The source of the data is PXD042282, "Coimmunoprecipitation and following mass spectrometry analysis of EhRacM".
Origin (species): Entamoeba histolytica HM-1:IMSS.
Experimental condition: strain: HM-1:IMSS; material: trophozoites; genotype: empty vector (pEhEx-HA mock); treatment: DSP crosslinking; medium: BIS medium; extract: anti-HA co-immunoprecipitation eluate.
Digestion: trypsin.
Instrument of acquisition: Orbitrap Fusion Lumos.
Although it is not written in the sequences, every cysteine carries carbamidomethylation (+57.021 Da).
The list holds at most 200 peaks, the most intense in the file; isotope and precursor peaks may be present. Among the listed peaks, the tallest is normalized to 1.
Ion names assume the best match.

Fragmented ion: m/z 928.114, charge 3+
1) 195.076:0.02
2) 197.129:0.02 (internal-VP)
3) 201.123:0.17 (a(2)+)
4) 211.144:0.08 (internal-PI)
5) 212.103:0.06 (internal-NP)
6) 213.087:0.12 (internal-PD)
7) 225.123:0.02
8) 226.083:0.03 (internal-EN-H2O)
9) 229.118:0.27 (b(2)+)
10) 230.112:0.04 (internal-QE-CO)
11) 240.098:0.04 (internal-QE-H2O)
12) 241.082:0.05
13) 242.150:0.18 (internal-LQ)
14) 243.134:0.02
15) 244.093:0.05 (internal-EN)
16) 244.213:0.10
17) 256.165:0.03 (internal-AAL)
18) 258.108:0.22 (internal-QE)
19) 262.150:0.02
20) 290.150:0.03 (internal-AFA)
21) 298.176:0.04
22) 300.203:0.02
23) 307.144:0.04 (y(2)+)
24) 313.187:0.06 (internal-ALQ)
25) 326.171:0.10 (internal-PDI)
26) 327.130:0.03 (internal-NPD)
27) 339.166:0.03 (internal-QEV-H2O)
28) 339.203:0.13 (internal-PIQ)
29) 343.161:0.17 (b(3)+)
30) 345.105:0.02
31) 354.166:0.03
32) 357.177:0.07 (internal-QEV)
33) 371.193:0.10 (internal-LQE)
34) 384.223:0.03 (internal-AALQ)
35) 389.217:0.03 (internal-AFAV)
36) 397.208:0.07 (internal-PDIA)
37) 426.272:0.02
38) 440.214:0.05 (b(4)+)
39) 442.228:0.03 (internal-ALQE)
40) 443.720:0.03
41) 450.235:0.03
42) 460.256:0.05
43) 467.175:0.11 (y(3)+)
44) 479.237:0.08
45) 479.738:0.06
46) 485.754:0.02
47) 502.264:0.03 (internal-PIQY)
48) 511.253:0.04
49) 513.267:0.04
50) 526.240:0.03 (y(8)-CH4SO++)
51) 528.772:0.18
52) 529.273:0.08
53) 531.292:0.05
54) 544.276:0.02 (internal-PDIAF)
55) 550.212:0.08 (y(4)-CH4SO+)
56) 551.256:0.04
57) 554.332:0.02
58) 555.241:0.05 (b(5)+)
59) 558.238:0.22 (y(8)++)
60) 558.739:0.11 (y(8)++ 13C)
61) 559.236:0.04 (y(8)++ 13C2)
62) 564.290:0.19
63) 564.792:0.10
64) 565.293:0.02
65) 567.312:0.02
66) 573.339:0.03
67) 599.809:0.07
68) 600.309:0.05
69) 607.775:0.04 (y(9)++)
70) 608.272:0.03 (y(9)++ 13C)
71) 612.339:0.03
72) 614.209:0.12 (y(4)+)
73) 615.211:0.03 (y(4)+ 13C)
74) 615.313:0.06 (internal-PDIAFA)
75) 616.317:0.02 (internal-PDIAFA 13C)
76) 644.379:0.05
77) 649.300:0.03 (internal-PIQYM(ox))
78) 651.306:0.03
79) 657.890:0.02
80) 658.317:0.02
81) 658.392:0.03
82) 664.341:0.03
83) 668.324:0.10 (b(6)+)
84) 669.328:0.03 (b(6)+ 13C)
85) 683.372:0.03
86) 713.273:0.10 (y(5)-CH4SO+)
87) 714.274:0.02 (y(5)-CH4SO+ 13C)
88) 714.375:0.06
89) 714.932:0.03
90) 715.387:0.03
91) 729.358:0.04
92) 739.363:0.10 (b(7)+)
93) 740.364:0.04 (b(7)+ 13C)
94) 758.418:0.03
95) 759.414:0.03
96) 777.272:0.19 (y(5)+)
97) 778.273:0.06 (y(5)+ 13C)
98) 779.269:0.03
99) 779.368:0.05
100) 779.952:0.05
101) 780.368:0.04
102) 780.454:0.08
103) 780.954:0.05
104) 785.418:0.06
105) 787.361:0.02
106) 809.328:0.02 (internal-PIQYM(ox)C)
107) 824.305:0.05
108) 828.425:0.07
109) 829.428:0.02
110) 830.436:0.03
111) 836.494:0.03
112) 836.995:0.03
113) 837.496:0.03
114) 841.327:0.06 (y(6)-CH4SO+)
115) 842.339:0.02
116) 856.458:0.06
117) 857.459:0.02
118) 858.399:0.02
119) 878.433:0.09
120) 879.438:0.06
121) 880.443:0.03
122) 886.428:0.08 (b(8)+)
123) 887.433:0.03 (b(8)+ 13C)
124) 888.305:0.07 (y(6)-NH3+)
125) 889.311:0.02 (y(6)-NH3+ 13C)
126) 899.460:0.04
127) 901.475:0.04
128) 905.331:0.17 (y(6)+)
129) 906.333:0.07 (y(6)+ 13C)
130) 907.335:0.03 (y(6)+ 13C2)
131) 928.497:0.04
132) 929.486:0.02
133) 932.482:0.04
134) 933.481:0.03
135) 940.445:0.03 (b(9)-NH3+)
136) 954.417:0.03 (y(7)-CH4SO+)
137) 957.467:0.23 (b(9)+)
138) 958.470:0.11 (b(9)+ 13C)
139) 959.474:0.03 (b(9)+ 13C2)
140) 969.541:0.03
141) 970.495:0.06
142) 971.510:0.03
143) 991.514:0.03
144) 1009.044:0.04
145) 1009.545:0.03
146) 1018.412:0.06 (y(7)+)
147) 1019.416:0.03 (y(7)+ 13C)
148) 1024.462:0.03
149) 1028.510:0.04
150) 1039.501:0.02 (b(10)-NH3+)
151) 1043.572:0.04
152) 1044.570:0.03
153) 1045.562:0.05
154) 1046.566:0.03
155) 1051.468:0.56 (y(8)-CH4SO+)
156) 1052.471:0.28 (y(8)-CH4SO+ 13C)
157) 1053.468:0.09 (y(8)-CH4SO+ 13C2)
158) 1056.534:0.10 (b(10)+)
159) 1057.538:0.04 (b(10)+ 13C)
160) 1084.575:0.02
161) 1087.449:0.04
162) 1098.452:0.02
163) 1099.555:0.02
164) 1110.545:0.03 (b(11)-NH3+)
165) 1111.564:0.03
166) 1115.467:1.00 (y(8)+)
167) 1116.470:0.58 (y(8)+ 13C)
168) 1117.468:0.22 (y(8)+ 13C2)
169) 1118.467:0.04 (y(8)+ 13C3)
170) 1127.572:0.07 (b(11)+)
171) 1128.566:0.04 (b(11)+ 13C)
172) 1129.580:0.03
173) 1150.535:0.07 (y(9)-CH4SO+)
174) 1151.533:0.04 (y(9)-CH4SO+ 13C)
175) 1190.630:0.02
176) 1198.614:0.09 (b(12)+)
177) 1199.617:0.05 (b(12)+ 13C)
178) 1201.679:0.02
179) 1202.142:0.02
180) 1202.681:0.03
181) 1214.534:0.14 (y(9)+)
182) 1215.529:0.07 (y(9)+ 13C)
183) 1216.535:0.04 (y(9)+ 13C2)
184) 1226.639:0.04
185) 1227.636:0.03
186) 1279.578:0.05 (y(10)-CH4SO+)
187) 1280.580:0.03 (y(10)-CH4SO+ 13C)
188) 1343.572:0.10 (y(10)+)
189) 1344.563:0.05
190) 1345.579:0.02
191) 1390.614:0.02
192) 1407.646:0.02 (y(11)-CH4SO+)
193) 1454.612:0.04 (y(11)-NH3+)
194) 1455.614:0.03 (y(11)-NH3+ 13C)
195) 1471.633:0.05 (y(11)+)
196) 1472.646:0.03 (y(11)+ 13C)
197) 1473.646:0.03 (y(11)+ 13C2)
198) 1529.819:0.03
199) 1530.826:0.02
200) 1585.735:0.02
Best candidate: VENPDIAFAVAALQEVPIQYM(ox)CCK
Estimated confidence: confident
Close rivals: none found
PTMs: oxidation on M21
Intensity explained: 69%
Cleavages seen: 21 of 23
Order taken from the database: V1-E2, C23-K24